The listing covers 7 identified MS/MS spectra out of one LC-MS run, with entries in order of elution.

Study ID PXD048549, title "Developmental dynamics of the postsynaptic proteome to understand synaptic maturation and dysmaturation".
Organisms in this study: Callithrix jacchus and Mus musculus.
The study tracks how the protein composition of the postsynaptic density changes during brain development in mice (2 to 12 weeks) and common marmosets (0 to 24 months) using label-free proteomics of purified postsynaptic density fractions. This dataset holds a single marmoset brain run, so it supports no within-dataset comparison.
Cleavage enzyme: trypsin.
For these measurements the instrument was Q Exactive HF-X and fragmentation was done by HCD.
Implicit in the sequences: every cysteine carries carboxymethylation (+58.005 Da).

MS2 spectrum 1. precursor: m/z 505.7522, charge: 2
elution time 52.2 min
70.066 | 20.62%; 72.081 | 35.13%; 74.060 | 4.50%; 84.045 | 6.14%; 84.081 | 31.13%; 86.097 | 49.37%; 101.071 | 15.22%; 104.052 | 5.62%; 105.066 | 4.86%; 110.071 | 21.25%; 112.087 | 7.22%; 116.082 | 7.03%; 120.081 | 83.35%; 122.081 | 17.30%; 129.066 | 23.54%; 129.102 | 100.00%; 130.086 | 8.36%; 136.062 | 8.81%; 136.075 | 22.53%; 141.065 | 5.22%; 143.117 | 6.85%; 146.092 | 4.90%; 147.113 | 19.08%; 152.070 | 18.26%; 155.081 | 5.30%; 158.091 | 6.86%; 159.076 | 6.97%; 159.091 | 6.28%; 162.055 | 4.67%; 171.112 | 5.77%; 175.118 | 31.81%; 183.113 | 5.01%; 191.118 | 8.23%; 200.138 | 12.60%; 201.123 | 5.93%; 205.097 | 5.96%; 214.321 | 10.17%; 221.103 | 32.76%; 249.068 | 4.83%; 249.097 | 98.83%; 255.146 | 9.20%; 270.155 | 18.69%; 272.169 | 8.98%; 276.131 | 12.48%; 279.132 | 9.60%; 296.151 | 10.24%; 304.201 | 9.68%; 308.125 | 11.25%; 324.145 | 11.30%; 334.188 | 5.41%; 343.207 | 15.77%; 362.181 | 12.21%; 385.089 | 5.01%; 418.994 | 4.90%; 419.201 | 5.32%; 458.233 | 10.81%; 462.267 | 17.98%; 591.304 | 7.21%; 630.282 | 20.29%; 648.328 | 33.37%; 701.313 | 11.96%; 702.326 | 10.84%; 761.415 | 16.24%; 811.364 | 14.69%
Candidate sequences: {"AKFENLCK": "90%"}
Mods: only the fixed ones
Matched intensity: 34%
Neutral mass: 1009.490 Da
What each peak is: imm E-18 = 84.045; imm K-17 = 84.081; imm L/I = 86.097; imm F = 120.081; y1-18 = 129.102; y1-17 = 130.086; y1 = 147.113; b2-17 = 183.113; b2 = 200.138; y2 = 308.125; y5-17(2+) = 324.145; b4-18 = 458.233; y6 = 811.364

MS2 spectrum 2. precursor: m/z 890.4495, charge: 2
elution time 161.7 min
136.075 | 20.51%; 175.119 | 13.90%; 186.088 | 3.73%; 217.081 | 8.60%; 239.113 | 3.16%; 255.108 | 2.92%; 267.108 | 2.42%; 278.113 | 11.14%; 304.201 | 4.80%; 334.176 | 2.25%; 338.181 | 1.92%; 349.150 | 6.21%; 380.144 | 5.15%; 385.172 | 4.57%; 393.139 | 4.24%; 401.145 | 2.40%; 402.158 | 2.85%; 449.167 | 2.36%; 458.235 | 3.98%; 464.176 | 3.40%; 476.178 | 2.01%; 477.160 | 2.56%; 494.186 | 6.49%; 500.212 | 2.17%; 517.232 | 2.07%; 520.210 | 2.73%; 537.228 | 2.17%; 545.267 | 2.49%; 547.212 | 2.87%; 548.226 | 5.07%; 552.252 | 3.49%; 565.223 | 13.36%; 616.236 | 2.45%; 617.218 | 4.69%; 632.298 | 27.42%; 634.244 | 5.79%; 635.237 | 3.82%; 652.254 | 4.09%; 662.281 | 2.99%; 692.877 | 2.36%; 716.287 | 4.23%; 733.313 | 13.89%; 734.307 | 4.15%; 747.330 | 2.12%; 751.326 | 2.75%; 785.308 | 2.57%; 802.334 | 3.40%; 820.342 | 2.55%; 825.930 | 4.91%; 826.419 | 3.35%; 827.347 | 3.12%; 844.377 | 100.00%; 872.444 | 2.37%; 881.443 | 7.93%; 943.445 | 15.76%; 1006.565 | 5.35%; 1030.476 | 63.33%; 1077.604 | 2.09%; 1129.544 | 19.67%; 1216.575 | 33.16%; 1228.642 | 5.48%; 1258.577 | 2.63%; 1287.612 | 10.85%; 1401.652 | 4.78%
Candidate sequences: {"EHERPEFVAYPHLR": "90%"}
Mods: none
Matched intensity: 13%
Neutral mass: 1778.884 Da
What each peak is: imm Y = 136.075; y1 = 175.119; a2 = 239.113; b2 = 267.108; b4 = 552.252; y11(2+) = 692.877; y13(2+) = 825.930; p-18(2+) = 881.443; y10 = 1228.642; b10 = 1258.577
Likely co-fragmented peptide: TDYNASVSVPDSSGPER, 2+, precursor 890.91. Ions: b2 = 217.081; b3 = 380.144; y4 = 458.235; b4 = 494.186; y5 = 545.267; b5 = 565.223; y6 = 632.298; b6 = 652.254; y7 = 747.330; b7 = 751.326; y8 = 844.377; y9 = 943.445; y10 = 1030.476; y11 = 1129.544; y12 = 1216.575; y13 = 1287.612; y14 = 1401.652

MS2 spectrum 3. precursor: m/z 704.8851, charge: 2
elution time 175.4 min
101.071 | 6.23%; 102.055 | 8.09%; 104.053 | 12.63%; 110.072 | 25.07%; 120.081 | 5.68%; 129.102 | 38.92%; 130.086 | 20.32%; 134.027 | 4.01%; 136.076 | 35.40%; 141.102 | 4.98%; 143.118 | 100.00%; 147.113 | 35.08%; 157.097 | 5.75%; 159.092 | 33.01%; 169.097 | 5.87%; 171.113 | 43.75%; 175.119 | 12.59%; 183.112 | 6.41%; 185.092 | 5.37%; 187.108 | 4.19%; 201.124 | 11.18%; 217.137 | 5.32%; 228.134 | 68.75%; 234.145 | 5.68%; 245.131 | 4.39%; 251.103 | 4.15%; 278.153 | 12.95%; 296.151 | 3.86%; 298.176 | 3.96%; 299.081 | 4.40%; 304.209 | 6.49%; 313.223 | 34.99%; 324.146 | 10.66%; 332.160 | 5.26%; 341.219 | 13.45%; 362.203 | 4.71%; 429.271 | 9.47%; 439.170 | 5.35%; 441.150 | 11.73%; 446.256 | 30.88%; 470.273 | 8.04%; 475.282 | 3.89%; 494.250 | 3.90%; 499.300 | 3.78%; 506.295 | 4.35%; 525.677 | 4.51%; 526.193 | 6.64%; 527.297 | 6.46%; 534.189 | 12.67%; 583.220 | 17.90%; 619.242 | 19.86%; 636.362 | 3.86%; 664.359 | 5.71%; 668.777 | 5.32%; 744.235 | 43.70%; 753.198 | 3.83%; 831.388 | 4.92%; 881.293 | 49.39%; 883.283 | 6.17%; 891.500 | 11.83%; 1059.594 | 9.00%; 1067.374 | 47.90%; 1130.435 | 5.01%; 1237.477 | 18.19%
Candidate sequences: {"VSYPAPPQVPPTR": "90%"}
Mods: none
Matched intensity: 13%
Organism: Callithrix jacchus
Neutral mass: 1407.756 Da
What each peak is: imm Q = 101.071; imm Y = 136.076; b2-18 = 169.097; y1 = 175.119; b2 = 187.108; b3-18 = 332.160; y8(2+) = 446.256; y4 = 470.273; y8 = 891.500; y10 = 1059.594

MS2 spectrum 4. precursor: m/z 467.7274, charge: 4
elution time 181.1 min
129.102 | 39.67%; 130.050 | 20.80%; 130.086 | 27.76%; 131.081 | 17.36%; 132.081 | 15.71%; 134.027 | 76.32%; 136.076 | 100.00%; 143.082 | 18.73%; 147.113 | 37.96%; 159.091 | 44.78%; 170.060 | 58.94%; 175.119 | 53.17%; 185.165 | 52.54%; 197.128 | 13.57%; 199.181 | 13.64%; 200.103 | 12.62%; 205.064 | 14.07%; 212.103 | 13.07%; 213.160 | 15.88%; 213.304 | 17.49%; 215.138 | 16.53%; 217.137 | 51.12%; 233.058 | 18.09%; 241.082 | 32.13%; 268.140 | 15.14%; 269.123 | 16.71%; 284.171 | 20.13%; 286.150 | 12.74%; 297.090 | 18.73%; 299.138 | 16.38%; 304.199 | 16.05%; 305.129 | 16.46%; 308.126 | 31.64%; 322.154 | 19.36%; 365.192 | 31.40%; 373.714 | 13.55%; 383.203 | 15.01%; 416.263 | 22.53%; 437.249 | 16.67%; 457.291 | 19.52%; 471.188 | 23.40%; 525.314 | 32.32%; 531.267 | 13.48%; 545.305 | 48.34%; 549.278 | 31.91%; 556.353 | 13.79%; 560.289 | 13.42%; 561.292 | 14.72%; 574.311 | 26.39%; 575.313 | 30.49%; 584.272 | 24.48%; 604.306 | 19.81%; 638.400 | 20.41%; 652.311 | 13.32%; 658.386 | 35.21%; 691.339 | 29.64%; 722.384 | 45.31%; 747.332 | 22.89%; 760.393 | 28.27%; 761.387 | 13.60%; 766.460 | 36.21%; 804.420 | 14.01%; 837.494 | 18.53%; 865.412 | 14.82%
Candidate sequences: {"ERPPSCCAAAGALLQHK": "99%"}
Mods: only the fixed ones
Matched intensity: 21%
Organism: Callithrix jacchus
Neutral mass: 1866.880 Da
What each peak is: y1-18 = 129.102; y1-17 = 130.086; y1 = 147.113; b2-18 = 268.140; b2-17 = 269.123; y2 = 284.171; b2 = 286.150; b3-18 = 365.192; b3 = 383.203; y4 = 525.314; b5-18 = 549.278; y5 = 638.400; y7 = 766.460; y8 = 837.494

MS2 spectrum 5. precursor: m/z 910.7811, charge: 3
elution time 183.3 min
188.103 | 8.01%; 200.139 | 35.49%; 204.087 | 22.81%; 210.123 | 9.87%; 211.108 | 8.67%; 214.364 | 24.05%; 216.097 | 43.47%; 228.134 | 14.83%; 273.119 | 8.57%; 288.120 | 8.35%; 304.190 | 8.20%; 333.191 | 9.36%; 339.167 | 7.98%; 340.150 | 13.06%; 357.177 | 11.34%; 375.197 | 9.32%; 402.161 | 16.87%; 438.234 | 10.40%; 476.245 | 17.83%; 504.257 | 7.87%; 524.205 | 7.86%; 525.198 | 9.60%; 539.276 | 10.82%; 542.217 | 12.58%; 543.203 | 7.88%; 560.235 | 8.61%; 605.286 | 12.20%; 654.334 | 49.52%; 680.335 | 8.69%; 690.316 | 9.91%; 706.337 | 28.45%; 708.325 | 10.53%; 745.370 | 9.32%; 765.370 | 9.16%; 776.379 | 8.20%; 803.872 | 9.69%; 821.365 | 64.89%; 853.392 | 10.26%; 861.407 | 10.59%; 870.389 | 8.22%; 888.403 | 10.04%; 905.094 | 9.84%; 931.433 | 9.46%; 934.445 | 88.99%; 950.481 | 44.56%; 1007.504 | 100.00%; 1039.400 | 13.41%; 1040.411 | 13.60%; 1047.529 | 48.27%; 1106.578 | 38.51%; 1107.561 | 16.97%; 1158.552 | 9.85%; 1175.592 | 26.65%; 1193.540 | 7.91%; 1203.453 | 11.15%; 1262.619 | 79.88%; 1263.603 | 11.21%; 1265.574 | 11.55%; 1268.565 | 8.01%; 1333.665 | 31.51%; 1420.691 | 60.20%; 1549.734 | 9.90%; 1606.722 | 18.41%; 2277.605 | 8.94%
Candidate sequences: {"QVEVTVHKGDECQLVGPAQPSHWK": "90%"}
Mods: only the fixed ones
Matched intensity: 31%
Organism: Callithrix jacchus
Neutral mass: 2729.321 Da
What each peak is: a2 = 200.139; b2-18 = 210.123; b2-17 = 211.108; b2 = 228.134; y2 = 333.191; b3-18 = 339.167; b3-17 = 340.150; b3 = 357.177; b4-18 = 438.234; y9(2+) = 504.257; b5-18 = 539.276; y5 = 654.334; y6-17 = 765.370; b14-18(2+) = 803.872; p-17(3+) = 905.094; y8 = 950.481; y9 = 1007.504; y10 = 1106.578

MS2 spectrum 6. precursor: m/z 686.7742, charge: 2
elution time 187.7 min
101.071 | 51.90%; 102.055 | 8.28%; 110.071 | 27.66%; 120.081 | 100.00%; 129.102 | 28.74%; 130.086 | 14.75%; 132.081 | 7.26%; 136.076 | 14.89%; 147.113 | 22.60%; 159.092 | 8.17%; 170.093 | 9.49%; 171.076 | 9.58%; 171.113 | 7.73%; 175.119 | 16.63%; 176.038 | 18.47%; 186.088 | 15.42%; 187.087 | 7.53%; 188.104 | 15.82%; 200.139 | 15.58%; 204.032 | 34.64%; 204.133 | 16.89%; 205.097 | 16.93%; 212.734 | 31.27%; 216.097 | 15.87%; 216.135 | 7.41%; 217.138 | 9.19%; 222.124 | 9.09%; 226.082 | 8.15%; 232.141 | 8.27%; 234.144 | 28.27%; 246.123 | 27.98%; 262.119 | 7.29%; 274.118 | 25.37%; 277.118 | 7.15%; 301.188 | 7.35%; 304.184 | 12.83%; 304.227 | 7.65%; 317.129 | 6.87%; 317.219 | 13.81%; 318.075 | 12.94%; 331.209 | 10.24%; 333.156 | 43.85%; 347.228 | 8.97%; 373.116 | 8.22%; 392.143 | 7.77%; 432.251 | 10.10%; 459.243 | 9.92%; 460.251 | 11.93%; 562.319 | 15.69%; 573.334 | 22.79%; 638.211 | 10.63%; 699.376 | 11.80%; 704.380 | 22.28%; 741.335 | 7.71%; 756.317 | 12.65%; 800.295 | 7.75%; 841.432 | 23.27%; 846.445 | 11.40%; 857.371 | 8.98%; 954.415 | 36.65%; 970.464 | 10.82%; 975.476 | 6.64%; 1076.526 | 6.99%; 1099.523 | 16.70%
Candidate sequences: {"(+42.01)-CNTPTYCDLGK": "99%"}
Mods: acetylation on the N-terminus
Matched intensity: 24%
Neutral mass: 1371.534 Da
What each peak is: y1-18 = 129.102; y1-17 = 130.086; imm Y = 136.076; y1 = 147.113; a1 = 176.038; b1 = 204.032; y2 = 204.133; y3 = 317.219; b2 = 318.075; y4 = 432.251; int(PTYCD) = 638.211; y6 = 756.317; y7 = 857.371; y8 = 954.415
Likely co-fragmented peptide: FGQMLGSNM(+15.99)TEFHSQISK, 3+, precursor 686.65. Ions: b2 = 205.097; y2 = 234.144; b3 = 333.156; y3 = 347.228; y5 = 562.319; y6 = 699.376; y7 = 846.445

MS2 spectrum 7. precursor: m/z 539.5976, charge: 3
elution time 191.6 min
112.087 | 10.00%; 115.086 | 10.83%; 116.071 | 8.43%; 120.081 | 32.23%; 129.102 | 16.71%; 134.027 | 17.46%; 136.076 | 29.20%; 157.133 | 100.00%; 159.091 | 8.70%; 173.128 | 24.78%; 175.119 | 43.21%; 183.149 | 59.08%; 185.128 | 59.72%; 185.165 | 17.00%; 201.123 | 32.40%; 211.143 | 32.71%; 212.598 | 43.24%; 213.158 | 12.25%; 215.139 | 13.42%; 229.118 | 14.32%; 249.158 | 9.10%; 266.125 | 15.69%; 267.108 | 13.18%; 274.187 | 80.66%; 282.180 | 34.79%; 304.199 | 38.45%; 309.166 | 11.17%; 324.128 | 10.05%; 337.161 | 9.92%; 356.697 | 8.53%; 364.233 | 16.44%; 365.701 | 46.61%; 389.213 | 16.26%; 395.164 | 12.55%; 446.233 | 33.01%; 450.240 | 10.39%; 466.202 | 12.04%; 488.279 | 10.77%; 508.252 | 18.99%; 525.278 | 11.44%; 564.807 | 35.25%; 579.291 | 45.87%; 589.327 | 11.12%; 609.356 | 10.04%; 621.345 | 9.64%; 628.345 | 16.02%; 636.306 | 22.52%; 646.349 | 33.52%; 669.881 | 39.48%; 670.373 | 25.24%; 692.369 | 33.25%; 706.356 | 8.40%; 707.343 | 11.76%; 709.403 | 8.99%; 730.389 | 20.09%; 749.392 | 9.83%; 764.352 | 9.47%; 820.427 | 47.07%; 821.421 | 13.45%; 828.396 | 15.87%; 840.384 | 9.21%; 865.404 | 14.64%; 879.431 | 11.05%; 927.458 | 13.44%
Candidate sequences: {"LLHVSECMGTVDVR": "99%"}
Mods: only the fixed ones
Matched intensity: 17%
Neutral mass: 1615.771 Da
What each peak is: imm R-17 = 112.087; y1 = 175.119; y2 = 274.187; b3 = 364.233; y3 = 389.213; y4 = 488.279; y5 = 589.327; y6-18 = 628.345; y6 = 646.349; b7 = 840.384
Likely co-fragmented peptide: LAAGHELQPLAIVDQRPSSR, 4+, precursor 540.30. Ions: b2 = 185.128; y4 = 446.233; b5 = 450.240; b7 = 692.369; y6 = 730.389; b8 = 820.427